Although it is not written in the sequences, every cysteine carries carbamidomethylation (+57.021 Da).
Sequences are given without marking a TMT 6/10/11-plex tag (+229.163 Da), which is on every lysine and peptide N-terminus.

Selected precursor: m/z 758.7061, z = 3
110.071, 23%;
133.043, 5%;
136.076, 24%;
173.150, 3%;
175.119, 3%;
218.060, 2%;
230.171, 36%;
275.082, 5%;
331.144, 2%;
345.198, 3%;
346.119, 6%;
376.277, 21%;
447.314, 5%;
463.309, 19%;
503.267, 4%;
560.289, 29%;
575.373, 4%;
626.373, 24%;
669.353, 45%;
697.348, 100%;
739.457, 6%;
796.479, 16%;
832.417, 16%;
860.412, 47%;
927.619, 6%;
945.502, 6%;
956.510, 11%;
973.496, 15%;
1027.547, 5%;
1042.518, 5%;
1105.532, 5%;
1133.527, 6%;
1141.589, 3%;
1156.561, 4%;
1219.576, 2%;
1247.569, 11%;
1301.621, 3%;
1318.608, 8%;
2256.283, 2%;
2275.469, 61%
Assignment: DGTGHYLCNACGLYSK - high, 99%
Modified residues: only the fixed ones | Formula: C92[13C]8H154N24[15N]2O30S2 | Precursor mass error: -0.4 ppm | Matched intensity: 85% | Bond coverage: 14 of 15 | Protein match: Transcription factor GATA-6 (GATA6, Q92908) | Measured neutral mass: 2273.096 Da
Peak identities: 110.071 [immonium H], 133.043 [immonium C(cam)], 136.076 [immonium Y], 218.060 [CG internal], 230.171 [tag ion], 275.082 [CN internal], 331.144 [CGL internal], 345.198 [b1], 346.119 [CNA internal], 376.277 [y1], 463.309 [y2], 503.267 [b3], 560.289 [b4], 626.373 [y3], 669.353 [a5], 697.348 [b5], 739.457 [y4], 796.479 [y5], 832.417 [a6], 860.412 [b6], 945.502 [a7], 956.510 [y6], 973.496 [b7], 1027.547 [y7], 1105.532 [a8], 1133.527 [b8], 1141.589 [y8], 1219.576 [a9], 1247.569 [b9], 1301.621 [y9], 1318.608 [b10]

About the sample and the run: In terms of species, the sample is from Homo sapiens. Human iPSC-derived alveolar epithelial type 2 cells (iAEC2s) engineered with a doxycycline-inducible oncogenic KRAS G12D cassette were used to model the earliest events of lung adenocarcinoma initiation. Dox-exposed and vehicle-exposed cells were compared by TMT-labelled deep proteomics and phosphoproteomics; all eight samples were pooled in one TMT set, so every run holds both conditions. Experimental condition: strain: iPSC line with NKX2-1 GFP and SFTPC tdTomato reporters; material: iPSC-derived alveolar epithelial type 2 cells; genotype: doxycycline-inducible KRAS G12D in AAVS1; extract: whole proteome; tmt mix: doxycycline vs vehicle. Proteins were proteolysed with trypsin. Acquired on Q Exactive HF-X. Peaks come from MaxQuant's processed lists, in which most multiply charged fragments are given as 1+.